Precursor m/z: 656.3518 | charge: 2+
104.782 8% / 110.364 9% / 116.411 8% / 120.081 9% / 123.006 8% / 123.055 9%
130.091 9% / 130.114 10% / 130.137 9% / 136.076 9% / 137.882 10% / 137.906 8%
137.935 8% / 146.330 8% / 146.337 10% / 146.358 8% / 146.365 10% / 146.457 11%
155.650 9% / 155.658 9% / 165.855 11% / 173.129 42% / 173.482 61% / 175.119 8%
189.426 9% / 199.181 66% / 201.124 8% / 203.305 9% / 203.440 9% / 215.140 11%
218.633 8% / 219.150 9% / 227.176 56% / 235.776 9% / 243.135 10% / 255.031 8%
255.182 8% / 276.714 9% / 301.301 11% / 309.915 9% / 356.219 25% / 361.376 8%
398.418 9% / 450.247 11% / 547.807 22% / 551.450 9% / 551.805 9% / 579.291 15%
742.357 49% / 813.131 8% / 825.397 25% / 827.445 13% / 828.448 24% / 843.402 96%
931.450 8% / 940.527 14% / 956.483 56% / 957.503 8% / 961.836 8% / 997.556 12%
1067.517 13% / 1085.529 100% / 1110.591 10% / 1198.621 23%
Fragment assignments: 175.119 is y1, 450.247 is y3, 579.291 is y4, 742.357 is y5, 843.402 is y6, 956.483 is y7, 1085.529 is y8, 1198.621 is y9, 227.176 is b2, 356.219 is b3, 825.397 is y6-H2O, 1067.517 is y8-H2O, 199.181 is a2, 215.140 is internal-LT, 243.135 is internal-LE, 120.081 is immonium F, 136.076 is immonium Y
ID: ILELTYEQFR - 0.99
Chemical formula: C61H94N14O18
Share of listed intensity explained: 52%
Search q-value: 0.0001
Species: Nitratidesulfovibrio vulgaris
Observed mass: 1310.689 Da
Residues the ladder does not order: Q8-F9

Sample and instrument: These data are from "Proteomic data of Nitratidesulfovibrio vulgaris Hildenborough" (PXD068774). This sample is of Nitratidesulfovibrio vulgaris str. Hildenborough origin. The sample: strain: Hildenborough DSM 644; material: whole cell pellet; treatment: no sulfamethoxazole; dose: 0 µM; medium: hydrogen, acetate, sulfate; time: day 31, late stationary phase; extract: tryptic digest of crude extract. Enzymatic digestion was performed using trypsin. Spectra were recorded on Orbitrap Fusion using HCD fragmentation.